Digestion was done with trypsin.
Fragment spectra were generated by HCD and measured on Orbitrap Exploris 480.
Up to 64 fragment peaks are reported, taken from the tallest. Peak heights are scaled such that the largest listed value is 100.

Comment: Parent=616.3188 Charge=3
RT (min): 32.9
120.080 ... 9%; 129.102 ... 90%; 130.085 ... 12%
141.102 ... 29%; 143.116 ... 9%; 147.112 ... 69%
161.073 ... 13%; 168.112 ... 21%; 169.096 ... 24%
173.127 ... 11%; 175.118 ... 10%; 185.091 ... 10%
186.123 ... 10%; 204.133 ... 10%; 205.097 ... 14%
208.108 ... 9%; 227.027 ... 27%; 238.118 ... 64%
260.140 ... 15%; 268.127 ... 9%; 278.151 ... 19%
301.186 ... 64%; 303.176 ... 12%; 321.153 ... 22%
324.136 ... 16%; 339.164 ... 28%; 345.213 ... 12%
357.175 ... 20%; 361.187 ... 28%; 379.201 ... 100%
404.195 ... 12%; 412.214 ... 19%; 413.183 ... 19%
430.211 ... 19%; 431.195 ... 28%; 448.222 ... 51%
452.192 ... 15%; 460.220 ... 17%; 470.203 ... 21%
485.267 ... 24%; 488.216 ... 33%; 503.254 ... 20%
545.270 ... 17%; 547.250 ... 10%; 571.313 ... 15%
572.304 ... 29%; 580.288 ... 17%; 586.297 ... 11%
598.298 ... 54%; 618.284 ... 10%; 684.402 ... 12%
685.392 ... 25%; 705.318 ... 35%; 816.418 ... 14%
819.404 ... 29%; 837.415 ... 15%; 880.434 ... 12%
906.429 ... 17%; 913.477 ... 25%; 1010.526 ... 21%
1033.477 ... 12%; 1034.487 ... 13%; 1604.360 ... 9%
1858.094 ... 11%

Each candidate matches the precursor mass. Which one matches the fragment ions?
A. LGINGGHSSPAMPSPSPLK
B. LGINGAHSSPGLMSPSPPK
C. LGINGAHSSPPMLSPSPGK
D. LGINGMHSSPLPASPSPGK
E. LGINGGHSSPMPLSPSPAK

Candidate C: LGINGAHSSPPMLSPSPGK. How many b and y ions match? 2 for A, 4 for B, 10 for C, 6 for D and 2 for E.

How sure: 0.99
Labelled peaks:
* 129.102 = y1-H2O
* 130.085 = y1-NH3
* 143.116 = a2
* 147.112 = y1
* 186.123 = y2-H2O
* 204.133 = y2
* 301.186 = y3
* 339.164 = internal PSPG
* 413.183 = internal SPPM
* 485.267 = y5
* 572.304 = y6
* 685.392 = y7
* 816.418 = y8
* 819.404 = b9-H2O
* 837.415 = b9
* 913.477 = y9
* 1010.526 = y10